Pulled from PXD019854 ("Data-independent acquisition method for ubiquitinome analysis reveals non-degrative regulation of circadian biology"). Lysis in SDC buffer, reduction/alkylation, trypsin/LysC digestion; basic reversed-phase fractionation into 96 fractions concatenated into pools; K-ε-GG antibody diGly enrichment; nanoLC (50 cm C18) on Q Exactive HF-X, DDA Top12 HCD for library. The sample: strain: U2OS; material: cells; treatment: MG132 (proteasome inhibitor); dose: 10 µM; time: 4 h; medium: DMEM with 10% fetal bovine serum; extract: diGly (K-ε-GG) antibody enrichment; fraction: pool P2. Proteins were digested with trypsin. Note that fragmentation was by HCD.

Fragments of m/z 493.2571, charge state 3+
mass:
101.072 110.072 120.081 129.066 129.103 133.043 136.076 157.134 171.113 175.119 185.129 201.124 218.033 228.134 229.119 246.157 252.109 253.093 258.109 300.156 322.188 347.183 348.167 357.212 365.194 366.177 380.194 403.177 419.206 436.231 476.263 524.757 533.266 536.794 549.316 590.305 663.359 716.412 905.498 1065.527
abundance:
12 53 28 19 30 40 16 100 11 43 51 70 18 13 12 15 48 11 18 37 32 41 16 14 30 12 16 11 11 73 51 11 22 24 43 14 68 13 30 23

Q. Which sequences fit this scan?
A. LADIC[+57.0215]K[+114.0429]NLNFR (0.99)

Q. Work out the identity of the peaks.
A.
- imm F, 120.081
- imm C(cam), 133.043
- a2, 157.134
- y1, 175.119
- b2, 185.129
- DI-CO internal, 201.124
- NL internal, 228.134
- DI internal, 229.119
- b3, 300.156
- y2, 322.188
- C[+57.0215]K[+114.0429] internal, 403.177
- y3-NH3, 419.206
- y3, 436.231
- y7-NH3++, 524.757
- y7++, 533.266
- y4, 549.316
- y5, 663.359
- y6, 905.498
- y7, 1065.527

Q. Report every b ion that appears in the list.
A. b2 and b3.

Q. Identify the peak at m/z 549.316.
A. The ion y4 accounts for m/z 549.316: the last 4 residues (LNFR), charge 1+.